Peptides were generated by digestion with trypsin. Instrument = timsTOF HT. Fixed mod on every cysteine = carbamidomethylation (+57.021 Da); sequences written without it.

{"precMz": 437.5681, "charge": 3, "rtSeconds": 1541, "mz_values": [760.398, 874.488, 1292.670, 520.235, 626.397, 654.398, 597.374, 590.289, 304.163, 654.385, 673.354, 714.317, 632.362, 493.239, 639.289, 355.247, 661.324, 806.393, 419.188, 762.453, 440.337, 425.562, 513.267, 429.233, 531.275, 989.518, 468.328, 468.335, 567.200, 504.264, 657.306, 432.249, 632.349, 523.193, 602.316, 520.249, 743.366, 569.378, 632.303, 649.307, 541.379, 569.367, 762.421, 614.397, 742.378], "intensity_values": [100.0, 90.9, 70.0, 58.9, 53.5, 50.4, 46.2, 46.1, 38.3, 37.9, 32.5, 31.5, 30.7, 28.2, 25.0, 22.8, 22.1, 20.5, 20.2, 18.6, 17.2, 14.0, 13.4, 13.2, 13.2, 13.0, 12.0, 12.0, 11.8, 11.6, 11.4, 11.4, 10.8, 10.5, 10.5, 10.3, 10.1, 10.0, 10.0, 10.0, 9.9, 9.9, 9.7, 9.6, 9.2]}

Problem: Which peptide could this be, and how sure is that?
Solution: RVVLEGHTDER, 99%

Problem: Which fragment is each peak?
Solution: y2 = 304.163, b3 = 355.247, y3 = 419.188, a4 = 440.337, b4 = 468.328, b9²⁺ = 504.264, y4 = 520.235, a5 = 569.378, b5 = 597.374, a6 = 626.397, y5-H2O = 639.289, b6 = 654.398, y5 = 657.306, y6 = 714.317, b8-H2O = 874.488, b9-H2O = 989.518

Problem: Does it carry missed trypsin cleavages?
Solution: Missed cleavage count: 1; located after R1.